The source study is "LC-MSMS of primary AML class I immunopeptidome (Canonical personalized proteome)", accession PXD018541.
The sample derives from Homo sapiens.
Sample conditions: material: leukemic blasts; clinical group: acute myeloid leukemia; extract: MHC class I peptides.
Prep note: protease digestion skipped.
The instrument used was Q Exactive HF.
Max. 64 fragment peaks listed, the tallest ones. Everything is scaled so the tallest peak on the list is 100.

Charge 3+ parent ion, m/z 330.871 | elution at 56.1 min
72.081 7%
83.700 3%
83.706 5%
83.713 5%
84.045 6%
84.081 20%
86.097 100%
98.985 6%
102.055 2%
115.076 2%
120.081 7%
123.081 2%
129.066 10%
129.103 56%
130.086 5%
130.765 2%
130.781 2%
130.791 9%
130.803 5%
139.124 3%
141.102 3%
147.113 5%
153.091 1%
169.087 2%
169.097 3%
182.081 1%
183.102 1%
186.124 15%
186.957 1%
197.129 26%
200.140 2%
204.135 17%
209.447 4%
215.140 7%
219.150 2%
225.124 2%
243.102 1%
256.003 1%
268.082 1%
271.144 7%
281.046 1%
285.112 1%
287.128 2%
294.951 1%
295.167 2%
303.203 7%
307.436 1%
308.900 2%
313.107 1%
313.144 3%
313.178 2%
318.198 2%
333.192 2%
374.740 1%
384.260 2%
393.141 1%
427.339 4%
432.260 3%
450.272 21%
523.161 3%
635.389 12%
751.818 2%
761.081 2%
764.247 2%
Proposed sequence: EILGKFVGK
Assignment confidence: 99%
Protein: Small subunit processome component 20 homolog (UTP20, O75691); Location: 1966-1974
Annotated peaks: [(86.10, "imm. L/I"), (129.10, "y1-H2O"), (450.27, "y4"), (84.08, "imm. K-NH3"), (204.14, "y2"), (186.12, "y2-H2O"), (635.39, "y6"), (72.08, "imm. V"), (120.08, "imm. F"), (215.14, "a2"), (303.20, "y3"), (84.05, "imm. E-H2O"), (147.11, "y1"), (130.09, "y1-NH3"), (432.26, "y4-H2O"), (102.06, "a1"), (225.12, "b2-H2O"), (333.19, "int(GKF)"), (318.20, "y6++"), (374.74, "y7++")]